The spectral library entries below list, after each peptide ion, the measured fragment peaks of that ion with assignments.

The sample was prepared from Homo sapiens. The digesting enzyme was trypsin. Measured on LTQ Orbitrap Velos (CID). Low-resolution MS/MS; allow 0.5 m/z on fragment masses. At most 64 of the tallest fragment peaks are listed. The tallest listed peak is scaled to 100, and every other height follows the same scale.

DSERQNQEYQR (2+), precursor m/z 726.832
286.19 / 1
314.17 / 1
432.25 / 1
466.25 / 12 = y3
467.18 / 2 = y3 isotope
488.30 / 3 = b4
552.89 / 2
561.44 / 16 = y8++
595.26 / 2 = y4
616.26 / 1
646.07 / 1
652.03 / 2
660.70 / 7
661.36 / 1
669.53 / 100 = y10++
670.36 / 7
675.20 / 1
677.18 / 1
689.38 / 1
692.09 / 1
695.39 / 1
696.48 / 1
697.40 / 1
702.13 / 1
703.15 / 2
705.44 / 2 = y5-H2O
706.37 / 1
708.70 / 1
709.59 / 5
710.44 / 1
711.76 / 1
712.42 / 1
718.18 / 29 = p-H2O++
718.83 / 9
719.46 / 2
820.36 / 2 = y6-NH3
837.46 / 6 = y6
838.48 / 1 = y6 isotope
858.41 / 2 = b7
859.48 / 1 = b7 isotope
872.43 / 2
947.45 / 1
948.35 / 2
953.75 / 1
965.44 / 5 = y7
966.47 / 2 = y7 isotope
970.31 / 2
987.39 / 9 = b8
988.41 / 4 = b8 isotope
1150.54 / 2 = b9
1151.41 / 1 = b9 isotope
1163.58 / 1
1278.58 / 4 = b10
1279.52 / 2 = b10 isotope
Assignment confidence: high

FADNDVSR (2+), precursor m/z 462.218
175.16 / 6 = y1
191.11 / 13 = a2
199.14 / 7
219.13 / 17 = b2
243.17 / 9
262.23 / 12 = y2
334.24 / 8 = b3
348.25 / 9
349.38 / 9
361.32 / 20 = y3
383.13 / 11
383.93 / 22
385.12 / 8
405.44 / 6
411.54 / 7
412.40 / 11
418.45 / 6
421.31 / 7
426.13 / 5
429.07 / 6
430.03 / 7
431.16 / 11 = b4-NH3
432.35 / 8
433.52 / 10
439.54 / 11
442.61 / 6
443.47 / 17
444.46 / 28
445.29 / 89
446.39 / 15
447.41 / 7
448.46 / 6
449.64 / 17
450.58 / 13
452.55 / 78
453.53 / 100 = p-H2O++
454.29 / 14
455.32 / 37
456.29 / 17
481.11 / 6
487.23 / 5
495.51 / 16
513.61 / 14
535.39 / 5
536.32 / 6
561.67 / 7
563.54 / 7
570.93 / 40
571.94 / 11
576.95 / 14
577.95 / 7
579.00 / 6
590.38 / 17 = y5
591.39 / 6 = y5 isotope
592.94 / 37
596.19 / 15
624.56 / 27
626.49 / 10
635.43 / 8
645.28 / 6 = b6-NH3
697.42 / 6
705.33 / 80 = y6
706.33 / 23 = y6 isotope
776.38 / 11 = y7
Assignment confidence: high

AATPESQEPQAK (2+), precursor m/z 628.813
204.12 / 3
244.30 / 3 = b3
253.21 / 3
254.22 / 3
369.28 / 8
390.28 / 5
443.33 / 9 = y4
444.36 / 2 = y4 isotope
498.64 / 4
501.26 / 3
506.54 / 7
507.48 / 79 = y9++
513.14 / 1
518.18 / 1
540.41 / 2
548.98 / 11 = y10-H2O++
554.43 / 2
557.99 / 30 = y10++
570.99 / 2
572.29 / 5 = y5
576.36 / 3
579.67 / 1
593.30 / 1
595.69 / 2
596.33 / 2
597.44 / 2
598.49 / 1
610.22 / 3
611.35 / 11
612.32 / 2
619.20 / 16
620.03 / 100 = p-H2O++
621.06 / 6
667.39 / 1
700.50 / 2
710.56 / 1
738.47 / 4
739.46 / 2
741.23 / 1
787.54 / 3 = y7
788.55 / 2
796.56 / 2
797.40 / 2
814.33 / 4 = b8
866.46 / 7
867.56 / 3
869.53 / 2
870.45 / 4
871.44 / 2
887.51 / 5
888.49 / 3
916.61 / 1
923.60 / 2
985.57 / 2
1002.50 / 4
1003.56 / 2
1013.53 / 10 = y9
1014.44 / 5 = y9 isotope
1052.48 / 8
1053.58 / 4
1109.47 / 1
1110.58 / 3 = b11
1111.46 / 2 = b11 isotope
1127.60 / 1
Assignment confidence: high

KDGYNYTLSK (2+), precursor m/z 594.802
226.15 / 3 = b2-H2O
234.15 / 9 = y2
244.27 / 3 = b2
270.27 / 4
294.30 / 5
347.40 / 3
439.37 / 3
448.35 / 7 = y4
449.31 / 3
472.70 / 6
473.41 / 3
479.44 / 4
488.09 / 5
489.14 / 4
493.65 / 5
494.37 / 5
513.12 / 6
533.33 / 3
542.13 / 3
551.70 / 3
558.51 / 4
559.52 / 6
561.50 / 5
562.44 / 3
568.83 / 4
572.13 / 4
573.03 / 5
576.18 / 14
577.19 / 18
578.05 / 12
583.05 / 3
585.05 / 18
586.16 / 100 = p-H2O++
586.88 / 30
611.36 / 5 = y5
687.43 / 4
725.45 / 7 = y6
726.49 / 3 = y6 isotope
741.45 / 6 = b6
759.52 / 7
760.37 / 3
785.56 / 3
786.44 / 4
809.40 / 3
842.37 / 6 = b7
888.46 / 4 = y7
915.52 / 3
916.51 / 4
927.54 / 3
937.54 / 3 = b8-H2O
938.57 / 3
945.52 / 20 = y8
946.51 / 13 = y8 isotope
955.44 / 16 = b8
956.48 / 7 = b8 isotope
972.61 / 3
986.47 / 3
987.40 / 4
1025.51 / 3 = b9-NH3
1040.39 / 3
1042.49 / 12 = b9
1043.51 / 8
1060.52 / 39 = y9
1061.52 / 26 = y9 isotope
Assignment confidence: high